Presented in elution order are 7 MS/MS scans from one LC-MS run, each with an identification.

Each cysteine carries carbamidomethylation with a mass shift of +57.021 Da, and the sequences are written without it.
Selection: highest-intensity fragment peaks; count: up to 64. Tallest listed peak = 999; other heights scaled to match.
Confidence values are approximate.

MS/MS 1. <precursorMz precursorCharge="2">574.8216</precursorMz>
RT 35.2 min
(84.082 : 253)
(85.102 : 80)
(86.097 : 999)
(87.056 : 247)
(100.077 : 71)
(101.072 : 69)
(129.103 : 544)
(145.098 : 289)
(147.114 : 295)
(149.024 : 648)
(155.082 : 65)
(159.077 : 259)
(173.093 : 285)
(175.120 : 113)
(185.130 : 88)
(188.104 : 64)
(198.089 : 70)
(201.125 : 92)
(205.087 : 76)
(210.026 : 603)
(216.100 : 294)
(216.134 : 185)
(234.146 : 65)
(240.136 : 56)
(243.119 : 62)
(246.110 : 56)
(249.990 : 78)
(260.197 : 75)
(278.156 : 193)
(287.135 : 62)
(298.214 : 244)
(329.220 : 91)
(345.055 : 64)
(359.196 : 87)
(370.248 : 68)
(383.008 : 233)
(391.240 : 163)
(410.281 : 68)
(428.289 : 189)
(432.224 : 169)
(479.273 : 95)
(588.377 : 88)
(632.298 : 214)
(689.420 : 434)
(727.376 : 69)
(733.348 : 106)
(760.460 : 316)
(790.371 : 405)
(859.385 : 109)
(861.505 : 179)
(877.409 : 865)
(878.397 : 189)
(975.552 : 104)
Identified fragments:
mz,ion
86.097,imm(L/I)
129.103,y_1-H2O
689.420,y_6
760.460,y_7
147.114,y_1
145.098,a_2
173.093,b_2
84.082,imm(K-NH3)
87.056,imm(N)
861.505,y_8
975.552,y_9
479.273,y_9-H2O++
588.377,y_5
260.197,y_2
101.072,imm(Q)
370.248,y_3-H2O
155.082,b_2-H2O
287.135,b_3
Possible identities:
- ATNTATTVQLK with an M+1 precursor (confident)
Mods: none; Cleavages seen: 7 of 10

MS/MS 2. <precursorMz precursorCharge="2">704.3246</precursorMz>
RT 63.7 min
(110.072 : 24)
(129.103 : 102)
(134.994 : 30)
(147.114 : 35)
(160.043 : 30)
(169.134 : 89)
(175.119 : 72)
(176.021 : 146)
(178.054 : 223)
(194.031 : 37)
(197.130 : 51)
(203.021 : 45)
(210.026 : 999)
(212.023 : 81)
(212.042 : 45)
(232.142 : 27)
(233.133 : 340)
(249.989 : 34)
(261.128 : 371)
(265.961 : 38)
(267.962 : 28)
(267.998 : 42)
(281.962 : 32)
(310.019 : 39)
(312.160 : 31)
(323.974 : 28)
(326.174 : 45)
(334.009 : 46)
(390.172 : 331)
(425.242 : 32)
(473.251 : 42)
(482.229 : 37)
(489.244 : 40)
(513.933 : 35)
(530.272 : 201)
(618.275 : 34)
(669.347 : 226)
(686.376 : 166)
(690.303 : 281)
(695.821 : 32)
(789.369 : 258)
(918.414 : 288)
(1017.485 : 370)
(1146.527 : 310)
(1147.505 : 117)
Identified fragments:
mz,ion
261.128,b_2
1017.485,y_10
233.133,a_2
390.172,b_3
1146.527,y_11
918.414,y_9
690.303,y_7
789.369,y_8
530.272,y_6
175.119,y_1
197.130,b_2-CH4SO
326.174,b_3-CH4SO
473.251,y_5
489.244,b_4
425.242,b_4-CH4SO
232.142,y_2
Possible identities:
- M[Oxidation]LEVEVCGPGSGR with an M+1 precursor (confident)
Mods: oxidation on M1; Cleavages seen: 9 of 12

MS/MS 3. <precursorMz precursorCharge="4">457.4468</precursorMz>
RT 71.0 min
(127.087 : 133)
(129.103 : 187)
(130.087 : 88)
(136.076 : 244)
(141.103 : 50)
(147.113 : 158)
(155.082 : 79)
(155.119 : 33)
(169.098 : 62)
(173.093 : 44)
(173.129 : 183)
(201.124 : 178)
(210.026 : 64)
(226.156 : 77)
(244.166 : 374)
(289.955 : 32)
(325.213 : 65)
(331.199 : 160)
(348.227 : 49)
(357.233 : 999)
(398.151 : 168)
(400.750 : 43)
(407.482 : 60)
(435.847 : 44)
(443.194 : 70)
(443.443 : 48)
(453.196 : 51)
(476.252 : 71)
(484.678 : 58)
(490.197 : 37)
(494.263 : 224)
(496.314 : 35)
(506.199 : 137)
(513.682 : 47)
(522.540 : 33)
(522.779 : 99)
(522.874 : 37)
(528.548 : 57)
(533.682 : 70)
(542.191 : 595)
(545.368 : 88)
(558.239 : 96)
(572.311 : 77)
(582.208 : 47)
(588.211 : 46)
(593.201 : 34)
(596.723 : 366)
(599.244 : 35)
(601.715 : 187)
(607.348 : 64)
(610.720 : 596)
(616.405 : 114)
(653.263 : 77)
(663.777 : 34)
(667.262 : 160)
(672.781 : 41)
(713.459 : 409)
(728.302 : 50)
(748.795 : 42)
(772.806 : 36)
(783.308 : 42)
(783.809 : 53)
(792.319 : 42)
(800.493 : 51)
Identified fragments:
mz,ion
610.720,b_11++
244.166,y_2
136.076,imm(Y)
494.263,y_4
129.103,y_1-H2O
601.715,b_11-H2O++
667.262,b_12++
331.199,y_3
147.113,y_1
127.087,a_2
558.239,y_14+++
130.087,y_1-NH3
155.082,b_2
226.156,y_2-H2O
476.252,y_4-H2O
443.194,y_15++++
607.348,y_5
783.809,b_14-H2O++ isotope
453.196,precursor-NH3++++
728.302,y_12-NH3++
443.443,y_15++++ isotope
783.308,b_14-H2O++
748.795,b_13++
672.781,y_11++
599.244,y_10++
663.777,y_11-H2O++
Possible identities:
- GPAEQFGENDHIYSPK plus a calcium ion in place of two protons (+37.947 Da), site not determined (fairly confident)

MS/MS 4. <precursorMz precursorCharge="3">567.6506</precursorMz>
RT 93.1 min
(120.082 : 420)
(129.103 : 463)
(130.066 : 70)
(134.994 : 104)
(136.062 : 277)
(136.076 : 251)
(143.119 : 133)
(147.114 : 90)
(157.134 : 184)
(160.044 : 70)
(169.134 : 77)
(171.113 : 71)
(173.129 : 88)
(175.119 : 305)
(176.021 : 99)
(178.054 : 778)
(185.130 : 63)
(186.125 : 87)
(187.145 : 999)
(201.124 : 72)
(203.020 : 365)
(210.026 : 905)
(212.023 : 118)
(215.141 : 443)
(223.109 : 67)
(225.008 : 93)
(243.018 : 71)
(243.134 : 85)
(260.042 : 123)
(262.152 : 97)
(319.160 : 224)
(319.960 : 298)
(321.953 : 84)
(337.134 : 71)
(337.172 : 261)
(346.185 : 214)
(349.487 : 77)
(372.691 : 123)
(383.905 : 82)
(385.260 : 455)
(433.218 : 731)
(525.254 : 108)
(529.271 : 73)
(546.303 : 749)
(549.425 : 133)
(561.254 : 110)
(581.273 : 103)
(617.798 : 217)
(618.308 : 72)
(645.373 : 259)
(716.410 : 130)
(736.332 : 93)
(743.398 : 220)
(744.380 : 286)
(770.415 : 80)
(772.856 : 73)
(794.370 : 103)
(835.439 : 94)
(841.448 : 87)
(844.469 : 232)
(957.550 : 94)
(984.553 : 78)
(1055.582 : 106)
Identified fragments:
mz,ion
187.145,a_2
546.303,y_5
433.218,y_4
215.141,b_2
175.119,y_1
645.373,y_6
844.469,y_9
743.398,b_7
346.185,y_3
716.410,y_7
1055.582,b_11
957.550,y_10
770.415,y_8-NH3
529.271,y_5-NH3
Possible identities:
- TIN[Deamidated]DKGLIGAAVLSGNR with an M+1 precursor (fairly confident)
Mods: deamidation on N3; Cleavages seen: 9 of 16

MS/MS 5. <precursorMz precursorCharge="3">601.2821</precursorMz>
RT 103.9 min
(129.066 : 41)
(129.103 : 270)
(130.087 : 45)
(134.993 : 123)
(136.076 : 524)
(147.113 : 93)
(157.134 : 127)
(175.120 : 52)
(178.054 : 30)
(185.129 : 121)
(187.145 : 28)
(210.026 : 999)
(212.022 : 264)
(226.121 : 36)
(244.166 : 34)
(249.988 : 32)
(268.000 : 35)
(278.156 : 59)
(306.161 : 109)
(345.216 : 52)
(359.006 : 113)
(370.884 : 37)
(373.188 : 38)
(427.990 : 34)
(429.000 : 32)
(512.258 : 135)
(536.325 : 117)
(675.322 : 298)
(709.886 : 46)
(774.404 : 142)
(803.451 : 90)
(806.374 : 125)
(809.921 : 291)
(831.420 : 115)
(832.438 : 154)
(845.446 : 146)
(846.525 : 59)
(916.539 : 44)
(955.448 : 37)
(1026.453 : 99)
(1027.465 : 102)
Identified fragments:
mz,ion
136.076,imm(Y)
675.322,y_5
129.103,y_1-H2O
774.404,y_6
512.258,y_4
806.374,b_8
831.420,y_7
1027.465,b_10 isotope
1026.453,b_10
147.113,y_1
278.156,y_2
130.087,y_1-NH3
129.066,b_2
Possible identities:
- AGTFKADDYGVYSFMK with an M+2 precursor (confident)
Mods: none; Cleavages seen: 8 of 15

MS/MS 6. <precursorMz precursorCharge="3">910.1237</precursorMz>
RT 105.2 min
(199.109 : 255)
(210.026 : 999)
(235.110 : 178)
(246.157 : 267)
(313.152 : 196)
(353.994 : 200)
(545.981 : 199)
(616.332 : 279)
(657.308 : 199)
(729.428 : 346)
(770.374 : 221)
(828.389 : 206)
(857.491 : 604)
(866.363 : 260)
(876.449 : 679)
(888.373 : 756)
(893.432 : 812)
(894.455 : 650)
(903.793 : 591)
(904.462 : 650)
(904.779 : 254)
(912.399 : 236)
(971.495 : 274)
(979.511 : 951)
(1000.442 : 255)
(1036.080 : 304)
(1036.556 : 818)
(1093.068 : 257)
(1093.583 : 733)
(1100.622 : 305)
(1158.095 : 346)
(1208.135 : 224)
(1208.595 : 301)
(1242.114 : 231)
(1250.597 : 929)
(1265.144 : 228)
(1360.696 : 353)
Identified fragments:
mz,ion
979.511,y_19++
1250.597,b_13-H2O
894.455,y_17++
857.491,y_8
903.793,precursor-H2O+++
1360.696,y_12
729.428,y_7
1100.622,y_10
616.332,y_11++
1093.068,y_21++
199.109,b_2
1265.144,y_24++
1208.135,y_23++
770.374,b_7
313.152,b_3
Possible identities:
- TPNTENLGLEAAGVEMDKQGAIVVDR with an M+1 precursor (fairly confident)
Mods: none; Cleavages seen: 10 of 25

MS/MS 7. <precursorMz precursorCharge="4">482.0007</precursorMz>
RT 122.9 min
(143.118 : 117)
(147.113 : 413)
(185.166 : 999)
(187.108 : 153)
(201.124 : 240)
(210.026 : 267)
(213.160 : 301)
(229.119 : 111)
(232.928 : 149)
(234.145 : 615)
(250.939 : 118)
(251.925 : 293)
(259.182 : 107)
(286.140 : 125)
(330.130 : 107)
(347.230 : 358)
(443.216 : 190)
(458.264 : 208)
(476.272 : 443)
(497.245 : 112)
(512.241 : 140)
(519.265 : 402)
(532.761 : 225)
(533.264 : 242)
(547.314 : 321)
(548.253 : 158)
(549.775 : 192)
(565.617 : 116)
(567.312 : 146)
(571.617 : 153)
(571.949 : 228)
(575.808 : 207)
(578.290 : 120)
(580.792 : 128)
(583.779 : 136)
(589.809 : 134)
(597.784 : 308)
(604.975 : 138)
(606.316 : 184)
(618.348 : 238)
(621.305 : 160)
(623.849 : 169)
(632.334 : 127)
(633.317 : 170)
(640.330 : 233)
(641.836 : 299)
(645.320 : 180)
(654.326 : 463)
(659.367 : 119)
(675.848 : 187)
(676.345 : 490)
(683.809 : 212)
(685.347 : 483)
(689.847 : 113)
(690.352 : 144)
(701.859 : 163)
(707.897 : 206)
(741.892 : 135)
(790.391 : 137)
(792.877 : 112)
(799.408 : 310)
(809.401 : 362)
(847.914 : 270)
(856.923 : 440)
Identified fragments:
mz,ion
185.166,a_2
234.145,y_2
676.345,y_13-H2O++
685.347,y_13++
476.272,y_4
856.923,y_16++
147.113,y_1
347.230,y_3
547.314,y_5
799.408,y_15++
213.160,b_2
641.836,y_12++
847.914,y_16-H2O++
201.124,internal LS
618.348,y_6
458.264,y_4-H2O
549.775,y_10++
443.216,b_4
606.316,y_11++
633.317,y_12-NH3++
741.892,y_14++
229.119,internal DL
330.130,internal VDD
Possible identities:
- IVDDLSALTVLEAAELSK and a calcium ion in place of two protons (+37.947 Da), position not fixed by the fragments (fairly confident)

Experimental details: Peptides were produced with trypsin as the protease. The instrument was Q Exactive.